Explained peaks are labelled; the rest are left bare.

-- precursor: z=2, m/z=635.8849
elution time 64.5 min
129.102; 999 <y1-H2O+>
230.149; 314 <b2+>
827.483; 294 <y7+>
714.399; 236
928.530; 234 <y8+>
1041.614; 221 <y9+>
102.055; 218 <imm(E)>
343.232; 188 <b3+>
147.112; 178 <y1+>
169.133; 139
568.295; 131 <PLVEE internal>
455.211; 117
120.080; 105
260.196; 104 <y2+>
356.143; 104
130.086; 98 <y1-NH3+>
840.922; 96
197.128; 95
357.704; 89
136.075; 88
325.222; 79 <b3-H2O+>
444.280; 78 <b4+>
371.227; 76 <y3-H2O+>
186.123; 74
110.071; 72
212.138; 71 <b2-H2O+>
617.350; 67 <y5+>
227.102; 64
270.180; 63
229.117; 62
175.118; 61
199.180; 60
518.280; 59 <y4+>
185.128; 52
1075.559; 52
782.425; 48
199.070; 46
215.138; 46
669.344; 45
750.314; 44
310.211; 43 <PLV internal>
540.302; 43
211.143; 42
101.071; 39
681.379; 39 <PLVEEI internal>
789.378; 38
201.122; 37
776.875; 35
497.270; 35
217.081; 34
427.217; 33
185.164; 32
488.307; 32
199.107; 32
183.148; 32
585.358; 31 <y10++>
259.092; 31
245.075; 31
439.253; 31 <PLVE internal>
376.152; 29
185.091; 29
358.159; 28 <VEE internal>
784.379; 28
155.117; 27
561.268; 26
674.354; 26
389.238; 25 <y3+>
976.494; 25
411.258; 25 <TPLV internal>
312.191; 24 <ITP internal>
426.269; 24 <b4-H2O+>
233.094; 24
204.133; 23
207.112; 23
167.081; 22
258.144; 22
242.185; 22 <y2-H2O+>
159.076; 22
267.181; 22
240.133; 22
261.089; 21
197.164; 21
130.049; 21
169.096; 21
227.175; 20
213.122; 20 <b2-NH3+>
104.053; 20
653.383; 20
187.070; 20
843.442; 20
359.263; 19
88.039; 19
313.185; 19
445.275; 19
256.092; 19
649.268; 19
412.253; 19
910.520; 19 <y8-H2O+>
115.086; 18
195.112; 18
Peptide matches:
1. TKITPLVEEIK (99%)
Molecular formula: C58H103N13O18; Calculated mass: 1269.7544 Da; Explained intensity: 55%; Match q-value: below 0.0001; Order taken from the database: P5-L6

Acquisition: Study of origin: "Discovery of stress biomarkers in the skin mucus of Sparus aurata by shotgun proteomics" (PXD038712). The sample material stems from Sparus aurata. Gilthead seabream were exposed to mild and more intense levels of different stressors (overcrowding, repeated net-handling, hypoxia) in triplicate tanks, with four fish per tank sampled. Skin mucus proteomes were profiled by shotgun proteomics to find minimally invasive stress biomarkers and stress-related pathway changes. Sample details: material: skin mucus; treatment: hypoxia. Enzyme used for proteolysis: trypsin. Instrument = Q Exactive.